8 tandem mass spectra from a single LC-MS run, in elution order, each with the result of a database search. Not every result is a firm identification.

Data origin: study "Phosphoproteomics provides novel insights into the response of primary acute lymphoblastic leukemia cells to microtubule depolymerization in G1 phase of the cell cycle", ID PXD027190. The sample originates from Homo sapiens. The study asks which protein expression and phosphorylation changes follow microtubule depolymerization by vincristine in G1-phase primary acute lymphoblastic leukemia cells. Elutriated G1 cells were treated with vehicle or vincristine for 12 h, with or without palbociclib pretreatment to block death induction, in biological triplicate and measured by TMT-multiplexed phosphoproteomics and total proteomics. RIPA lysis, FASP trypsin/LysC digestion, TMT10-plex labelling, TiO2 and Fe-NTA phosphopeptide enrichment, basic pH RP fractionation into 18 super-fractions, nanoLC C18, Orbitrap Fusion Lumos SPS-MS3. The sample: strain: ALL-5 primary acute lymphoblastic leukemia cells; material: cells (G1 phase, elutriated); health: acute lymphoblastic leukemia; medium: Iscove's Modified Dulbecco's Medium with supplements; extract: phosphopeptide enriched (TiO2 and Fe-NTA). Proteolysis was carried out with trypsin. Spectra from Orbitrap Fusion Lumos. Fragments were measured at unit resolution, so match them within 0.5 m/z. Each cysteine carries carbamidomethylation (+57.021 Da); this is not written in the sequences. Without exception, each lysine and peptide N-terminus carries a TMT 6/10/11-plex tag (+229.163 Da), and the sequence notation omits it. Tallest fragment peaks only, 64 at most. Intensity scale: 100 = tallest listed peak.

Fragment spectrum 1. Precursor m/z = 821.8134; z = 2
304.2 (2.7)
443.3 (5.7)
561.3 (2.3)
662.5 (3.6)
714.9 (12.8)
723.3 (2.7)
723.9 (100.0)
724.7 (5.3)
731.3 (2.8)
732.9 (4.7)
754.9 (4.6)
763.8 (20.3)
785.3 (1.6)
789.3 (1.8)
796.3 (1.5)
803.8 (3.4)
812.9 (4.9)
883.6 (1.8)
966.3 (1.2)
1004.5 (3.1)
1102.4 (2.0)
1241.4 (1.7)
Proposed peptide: S[Phospho]GSGS[Phospho]ESTGAEER - speculative, 25%; else SGS[Phospho]GS[Phospho]ESTGAEER - speculative, 25%; else SGS[Phospho]GSES[Phospho]TGAEER - speculative, 20%; else S[Phospho]GSGSES[Phospho]TGAEER - speculative, 20%
Taxon: Homo sapiens
Interpreted peaks, taking the likeliest candidate:
304.2 y(2)
561.3 y(5)
662.5 y(6)
731.3 y(7)-H2O
1004.5 y(10)-H3PO4
443.3 b(3)-H3PO4
796.3 b(6)-H3PO4
1241.4 b(11)-H3PO4
812.9 precursor-H2O++

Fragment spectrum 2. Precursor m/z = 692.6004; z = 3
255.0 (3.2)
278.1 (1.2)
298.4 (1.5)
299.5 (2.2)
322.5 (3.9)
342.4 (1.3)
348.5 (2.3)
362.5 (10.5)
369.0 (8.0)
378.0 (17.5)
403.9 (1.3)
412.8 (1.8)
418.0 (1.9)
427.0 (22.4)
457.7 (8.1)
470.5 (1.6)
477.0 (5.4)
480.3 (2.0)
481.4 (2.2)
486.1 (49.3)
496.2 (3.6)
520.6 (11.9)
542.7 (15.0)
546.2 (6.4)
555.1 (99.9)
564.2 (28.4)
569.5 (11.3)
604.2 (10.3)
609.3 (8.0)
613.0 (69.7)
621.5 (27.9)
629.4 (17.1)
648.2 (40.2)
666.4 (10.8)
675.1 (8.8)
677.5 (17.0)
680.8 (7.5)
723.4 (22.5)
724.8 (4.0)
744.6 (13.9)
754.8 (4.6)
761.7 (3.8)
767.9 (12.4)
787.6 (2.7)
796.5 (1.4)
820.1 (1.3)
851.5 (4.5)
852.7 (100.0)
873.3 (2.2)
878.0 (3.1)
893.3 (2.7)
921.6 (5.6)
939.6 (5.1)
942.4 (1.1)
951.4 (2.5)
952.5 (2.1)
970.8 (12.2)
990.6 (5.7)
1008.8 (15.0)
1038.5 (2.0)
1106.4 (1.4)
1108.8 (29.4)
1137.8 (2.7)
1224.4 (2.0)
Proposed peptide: ASS[Phospho]PAESS[Phospho]PEDSGYM[Oxidation]R - fair, 75%; else AS[Phospho]SPAESS[Phospho]PEDSGYM[Oxidation]R - speculative, 20%
Taxon: Homo sapiens
Interpreted peaks, taking the likeliest candidate:
322.5 y(2)
542.7 y(4)
629.4 y(5)
744.6 y(6)
970.8 y(8)
486.1 y(8)++
569.5 y(9)++
613.0 y(10)++
677.5 y(11)++
761.7 y(13)++
723.4 b(5)
362.5 b(5)++
852.7 b(6)
427.0 b(6)++
939.6 b(7)
767.9 b(12)++
878.0 b(14)++
477.0 y(8)-H2O++
520.6 y(9)-H3PO4++
564.2 y(10)-H3PO4++
604.2 y(10)-H2O++
754.8 b(6)-H3PO4
378.0 b(6)-H3PO4++
921.6 b(7)-H2O
1008.8 b(8)-H3PO4
787.6 b(13)-H2O++

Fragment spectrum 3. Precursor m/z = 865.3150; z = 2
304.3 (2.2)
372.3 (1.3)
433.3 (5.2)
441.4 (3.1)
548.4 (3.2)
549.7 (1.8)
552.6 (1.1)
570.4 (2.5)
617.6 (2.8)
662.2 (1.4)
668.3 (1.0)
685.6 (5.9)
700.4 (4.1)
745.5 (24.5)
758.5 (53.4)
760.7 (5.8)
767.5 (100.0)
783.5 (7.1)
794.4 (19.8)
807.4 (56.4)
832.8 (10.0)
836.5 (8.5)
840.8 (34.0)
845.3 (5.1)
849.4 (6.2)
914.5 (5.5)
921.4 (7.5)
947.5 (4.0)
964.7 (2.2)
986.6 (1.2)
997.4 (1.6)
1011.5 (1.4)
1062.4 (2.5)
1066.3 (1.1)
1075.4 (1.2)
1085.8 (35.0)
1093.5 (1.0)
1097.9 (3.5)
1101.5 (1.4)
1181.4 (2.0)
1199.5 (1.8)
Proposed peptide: AAS[Phospho]EDMTS[Phospho]DEER - fair, 65%; else AAS[Phospho]EDMT[Phospho]SDEER - speculative, 25%
Taxon: Homo sapiens
Interpreted peaks, taking the likeliest candidate:
304.3 y(2)
433.3 y(3)
548.4 y(4)
947.5 y(7)
1062.4 y(8)
783.5 b(5)
914.5 b(6)
617.6 y(5)-H3PO4
849.4 y(7)-H3PO4
964.7 y(8)-H3PO4
1093.5 y(9)-H3PO4
441.4 b(3)-H3PO4
570.4 b(4)-H3PO4
685.6 b(5)-H3PO4
1199.5 b(9)-H3PO4

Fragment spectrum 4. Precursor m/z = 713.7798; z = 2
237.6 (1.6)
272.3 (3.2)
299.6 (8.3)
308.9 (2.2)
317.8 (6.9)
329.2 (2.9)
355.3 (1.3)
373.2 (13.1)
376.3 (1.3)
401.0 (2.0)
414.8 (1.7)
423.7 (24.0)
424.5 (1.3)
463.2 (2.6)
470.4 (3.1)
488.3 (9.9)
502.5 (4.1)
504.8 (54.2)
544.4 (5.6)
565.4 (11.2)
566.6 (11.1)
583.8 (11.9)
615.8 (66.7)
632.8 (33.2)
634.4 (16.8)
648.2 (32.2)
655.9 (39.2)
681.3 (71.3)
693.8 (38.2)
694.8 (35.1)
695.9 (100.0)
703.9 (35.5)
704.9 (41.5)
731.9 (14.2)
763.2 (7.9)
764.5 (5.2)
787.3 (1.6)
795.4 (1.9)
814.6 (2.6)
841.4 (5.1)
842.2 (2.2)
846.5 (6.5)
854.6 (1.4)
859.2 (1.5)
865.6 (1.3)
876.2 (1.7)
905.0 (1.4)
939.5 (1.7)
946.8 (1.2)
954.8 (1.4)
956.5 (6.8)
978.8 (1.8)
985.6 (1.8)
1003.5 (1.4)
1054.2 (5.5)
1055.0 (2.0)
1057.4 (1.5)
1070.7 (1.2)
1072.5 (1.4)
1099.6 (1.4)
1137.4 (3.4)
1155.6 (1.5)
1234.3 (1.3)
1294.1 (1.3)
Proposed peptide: S[Phospho]M[Oxidation]S[Phospho]IDDTPR - good, 90%
Taxon: Homo sapiens
Interpreted peaks:
272.3 y(2)
373.2 y(3)
488.3 y(4)
544.4 b(2)
1054.2 b(6)
470.4 y(4)-H2O
841.4 b(5)-H3PO4
956.5 b(6)-H3PO4
1057.4 b(7)-H3PO4
1137.4 b(7)-H2O
704.9 precursor-H2O++
842.2 b(5)-H3PO4 13C

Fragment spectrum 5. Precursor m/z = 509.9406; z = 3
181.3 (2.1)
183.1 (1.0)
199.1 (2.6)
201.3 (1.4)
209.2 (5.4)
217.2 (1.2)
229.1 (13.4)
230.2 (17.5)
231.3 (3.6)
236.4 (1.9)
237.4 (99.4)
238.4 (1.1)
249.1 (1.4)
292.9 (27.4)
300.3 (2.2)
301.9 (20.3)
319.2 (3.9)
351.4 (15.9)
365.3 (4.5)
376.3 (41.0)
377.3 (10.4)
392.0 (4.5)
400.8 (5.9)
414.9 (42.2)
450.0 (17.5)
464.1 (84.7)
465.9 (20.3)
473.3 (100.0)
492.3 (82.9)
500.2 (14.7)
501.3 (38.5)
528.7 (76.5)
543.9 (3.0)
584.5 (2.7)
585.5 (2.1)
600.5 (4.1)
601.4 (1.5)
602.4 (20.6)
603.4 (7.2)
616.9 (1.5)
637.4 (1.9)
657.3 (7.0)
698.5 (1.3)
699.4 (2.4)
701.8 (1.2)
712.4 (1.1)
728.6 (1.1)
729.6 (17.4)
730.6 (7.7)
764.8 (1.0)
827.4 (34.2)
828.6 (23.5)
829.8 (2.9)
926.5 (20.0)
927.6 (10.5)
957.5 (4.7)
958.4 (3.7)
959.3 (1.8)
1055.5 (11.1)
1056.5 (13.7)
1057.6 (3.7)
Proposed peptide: SLS[Phospho]TEVEPK - tentative, 50%; else S[Phospho]LSTEVEPK - tentative, 40%; else SLST[Phospho]EVEPK - speculative, 10%
Taxon: Homo sapiens
Interpreted peaks, taking the likeliest candidate:
376.3 y(1)
473.3 y(2)
237.4 y(2)++
602.4 y(3)
301.9 y(3)++
351.4 y(4)++
827.4 b(5)
926.5 b(6)
464.1 b(6)++
1055.5 b(7)
528.7 b(7)++
584.5 y(3)-H2O
501.3 y(7)-H3PO4++
365.3 b(5)-H3PO4++
414.9 b(6)-H3PO4++
957.5 b(7)-H3PO4
377.3 y(1) 13C
603.4 y(3) 13C
828.6 b(5) 13C
927.6 b(6) 13C

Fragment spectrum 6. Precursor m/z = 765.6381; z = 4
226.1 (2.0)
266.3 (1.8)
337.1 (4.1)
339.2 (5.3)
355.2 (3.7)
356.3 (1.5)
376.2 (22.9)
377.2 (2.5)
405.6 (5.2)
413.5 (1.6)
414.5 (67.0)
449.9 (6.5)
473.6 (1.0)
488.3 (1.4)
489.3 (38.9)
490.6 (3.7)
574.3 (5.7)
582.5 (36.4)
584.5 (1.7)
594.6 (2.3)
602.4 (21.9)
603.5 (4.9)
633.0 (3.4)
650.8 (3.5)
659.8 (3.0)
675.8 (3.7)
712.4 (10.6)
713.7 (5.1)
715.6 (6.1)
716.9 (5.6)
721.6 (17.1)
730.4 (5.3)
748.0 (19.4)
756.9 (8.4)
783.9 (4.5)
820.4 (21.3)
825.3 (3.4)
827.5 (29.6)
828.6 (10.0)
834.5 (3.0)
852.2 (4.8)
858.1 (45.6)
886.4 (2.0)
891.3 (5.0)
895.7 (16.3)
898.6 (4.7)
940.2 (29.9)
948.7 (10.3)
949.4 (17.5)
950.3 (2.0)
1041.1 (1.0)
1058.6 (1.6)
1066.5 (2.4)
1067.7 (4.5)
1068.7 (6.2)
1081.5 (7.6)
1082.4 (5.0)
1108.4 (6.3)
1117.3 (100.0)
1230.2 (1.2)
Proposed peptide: KRESES[Phospho]ES[Phospho]DETPPAAPQLIK - speculative, 30%; else KRESESES[Phospho]DET[Phospho]PPAAPQLIK - speculative, 30%; else KRESES[Phospho]ESDET[Phospho]PPAAPQLIK - speculative, 15%; else KRES[Phospho]ESES[Phospho]DETPPAAPQLIK - speculative, 10%
Taxon: Homo sapiens
Interpreted peaks, taking the likeliest candidate:
376.2 y(1)
489.3 y(2)
602.4 y(3)
730.4 y(4)
827.5 y(5)
414.5 y(5)++
898.6 y(6)
449.9 y(6)++
1066.5 y(8)
582.5 y(9)++
1081.5 b(14)++
721.6 b(14)+++
1117.3 b(15)++
820.4 b(17)+++
858.1 b(18)+++
895.7 b(19)+++
715.6 a(2)
712.4 y(4)-H2O or b(15)-H3PO4+++
940.2 b(11)-H2O++ or b(11)-NH3++
948.7 b(12)-H3PO4++ or b(11)++
377.2 y(1) 13C
603.5 y(3) 13C
828.6 y(5) 13C

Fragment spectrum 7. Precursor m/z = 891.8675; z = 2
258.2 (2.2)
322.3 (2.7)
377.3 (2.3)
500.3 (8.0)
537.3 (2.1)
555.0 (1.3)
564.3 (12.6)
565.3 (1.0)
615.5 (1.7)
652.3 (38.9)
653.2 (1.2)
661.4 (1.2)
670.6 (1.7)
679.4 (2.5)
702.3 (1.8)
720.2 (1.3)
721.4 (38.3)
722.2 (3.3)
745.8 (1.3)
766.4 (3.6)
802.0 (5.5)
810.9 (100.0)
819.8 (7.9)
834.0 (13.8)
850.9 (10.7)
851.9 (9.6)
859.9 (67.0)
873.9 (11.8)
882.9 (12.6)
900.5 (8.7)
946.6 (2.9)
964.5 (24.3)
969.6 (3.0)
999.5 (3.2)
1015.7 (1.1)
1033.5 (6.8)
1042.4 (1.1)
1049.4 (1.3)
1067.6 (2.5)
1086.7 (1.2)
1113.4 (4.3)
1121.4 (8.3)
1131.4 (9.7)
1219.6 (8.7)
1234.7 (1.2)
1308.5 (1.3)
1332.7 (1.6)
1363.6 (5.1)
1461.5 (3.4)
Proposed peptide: FCDS[Phospho]PTSDLEM[Oxidation]R - firm, 98%
Taxon: Homo sapiens
Interpreted peaks:
322.3 y(2)
564.3 y(4)
679.4 y(5)
766.4 y(6)
964.5 y(8)
1131.4 y(9)
377.3 b(1)
537.3 b(2)
652.3 b(3)
1219.6 b(8)
1461.5 b(10)
661.4 y(5)-H2O
1033.5 y(9)-H3PO4
1113.4 y(9)-H2O
1308.5 y(11)-H3PO4
721.4 b(4)-H3PO4
999.5 b(6)-H2O
1121.4 b(8)-H3PO4
1234.7 b(9)-H3PO4
1363.6 b(10)-H3PO4
882.9 precursor-H2O++
565.3 y(4) 13C
653.2 b(3) 13C
722.2 b(4)-H3PO4 13C

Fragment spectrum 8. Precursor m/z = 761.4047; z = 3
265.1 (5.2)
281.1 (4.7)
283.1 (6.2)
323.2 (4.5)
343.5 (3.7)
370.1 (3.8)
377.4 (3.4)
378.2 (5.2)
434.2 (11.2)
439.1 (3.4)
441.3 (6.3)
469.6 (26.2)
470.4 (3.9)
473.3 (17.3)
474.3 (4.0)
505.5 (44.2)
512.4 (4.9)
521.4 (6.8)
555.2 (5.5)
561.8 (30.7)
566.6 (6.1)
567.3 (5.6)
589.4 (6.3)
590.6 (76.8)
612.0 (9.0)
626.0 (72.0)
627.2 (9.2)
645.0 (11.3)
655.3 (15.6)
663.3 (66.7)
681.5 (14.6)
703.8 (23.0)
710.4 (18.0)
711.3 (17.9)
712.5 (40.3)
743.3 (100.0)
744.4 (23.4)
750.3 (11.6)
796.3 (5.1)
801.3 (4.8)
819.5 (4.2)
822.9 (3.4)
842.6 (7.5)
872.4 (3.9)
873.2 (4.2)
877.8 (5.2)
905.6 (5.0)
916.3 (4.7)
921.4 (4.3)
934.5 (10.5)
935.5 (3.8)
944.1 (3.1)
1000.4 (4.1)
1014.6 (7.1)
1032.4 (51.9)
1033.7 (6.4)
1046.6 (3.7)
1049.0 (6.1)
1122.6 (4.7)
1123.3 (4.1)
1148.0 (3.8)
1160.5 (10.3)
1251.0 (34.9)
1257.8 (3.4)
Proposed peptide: TPALAALAALGAPGPAPTAASS[Phospho]P - good, 85%
Taxon: Homo sapiens
Interpreted peaks:
283.1 y(2)
370.1 y(3)
710.4 y(7)
1032.4 y(11)
1160.5 y(13)
434.2 b(7)++
505.5 b(9)++
1122.6 b(10)
561.8 b(10)++
590.6 b(11)++
626.0 b(12)++
934.5 y(11)-H3PO4
655.3 a(5)